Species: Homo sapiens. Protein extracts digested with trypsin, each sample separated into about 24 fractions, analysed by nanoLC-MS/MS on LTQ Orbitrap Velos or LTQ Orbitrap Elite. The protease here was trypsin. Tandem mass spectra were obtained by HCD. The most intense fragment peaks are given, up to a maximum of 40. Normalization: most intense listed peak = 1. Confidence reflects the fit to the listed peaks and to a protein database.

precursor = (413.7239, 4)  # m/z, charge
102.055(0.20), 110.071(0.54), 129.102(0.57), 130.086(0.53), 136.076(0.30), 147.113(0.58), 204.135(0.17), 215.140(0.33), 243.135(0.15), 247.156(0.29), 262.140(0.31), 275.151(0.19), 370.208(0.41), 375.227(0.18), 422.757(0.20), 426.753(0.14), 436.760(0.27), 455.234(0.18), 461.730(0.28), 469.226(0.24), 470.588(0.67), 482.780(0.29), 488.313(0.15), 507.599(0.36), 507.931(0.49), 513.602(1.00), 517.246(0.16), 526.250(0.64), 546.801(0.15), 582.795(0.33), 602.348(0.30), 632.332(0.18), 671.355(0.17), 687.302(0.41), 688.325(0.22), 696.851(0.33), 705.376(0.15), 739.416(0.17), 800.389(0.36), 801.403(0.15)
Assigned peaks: 102.055 -> Imm-E; 110.071 -> Imm-H; 129.102 -> y1-H2O; 130.086 -> y1-NH3; 147.113 -> y1; 215.140 -> a2; 243.135 -> b2; 262.140 -> y2; 370.208 -> y6²⁺; 375.227 -> y3; 426.753 -> y7²⁺; 470.588 -> y12³⁺; 488.313 -> y4; 513.602 -> y13³⁺; 582.795 -> b10²⁺; 602.348 -> y5; 671.355 -> b6; 705.376 -> y12²⁺; 739.416 -> y6; 800.389 -> b7
Top hit: IEASRNELHNLLDK [99%]
Mods: none | Elemental formula: C70H118N22O24 | Calculated mass: 1650.8689 Da | Precursor mass error: -1.5 ppm | Explained intensity: 57% | Source protein: ADP-ribosylation factor-like protein 8B (ARL8B, Q9NVJ2) | Precursor neutral mass: 1650.866 Da